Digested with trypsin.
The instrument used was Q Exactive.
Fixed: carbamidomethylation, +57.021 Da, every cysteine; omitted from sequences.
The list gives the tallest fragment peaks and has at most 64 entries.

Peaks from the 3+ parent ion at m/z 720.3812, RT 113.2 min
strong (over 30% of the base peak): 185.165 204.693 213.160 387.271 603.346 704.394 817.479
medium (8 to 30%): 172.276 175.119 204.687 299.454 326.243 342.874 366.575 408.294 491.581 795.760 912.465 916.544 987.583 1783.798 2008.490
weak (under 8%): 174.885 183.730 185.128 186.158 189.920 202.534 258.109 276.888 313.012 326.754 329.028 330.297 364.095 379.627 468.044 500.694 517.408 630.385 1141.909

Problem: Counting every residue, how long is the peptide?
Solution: Residue count: 20.

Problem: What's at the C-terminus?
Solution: The residue is arginine (R).

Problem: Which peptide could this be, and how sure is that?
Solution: VILAEGAEEMEAVITTDVLR
Probability correct: 99%

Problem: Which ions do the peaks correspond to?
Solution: {"y1": 175.119, "internal LA": 185.128, "a2": 185.165, "b2": 213.160, "internal AEG": 258.109, "b3": 326.243, "y3": 387.271, "y5": 603.346, "y6": 704.394, "y7": 817.479, "b9": 912.465, "y8": 916.544, "y9": 987.583}

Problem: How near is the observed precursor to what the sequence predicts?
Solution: A theoretical m/z of 720.3803 puts the error at +1.2 ppm.

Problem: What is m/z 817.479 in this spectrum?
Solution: m/z 817.479 is due to y7, that is, the last 7 residues (ITTDVLR), charge 1+.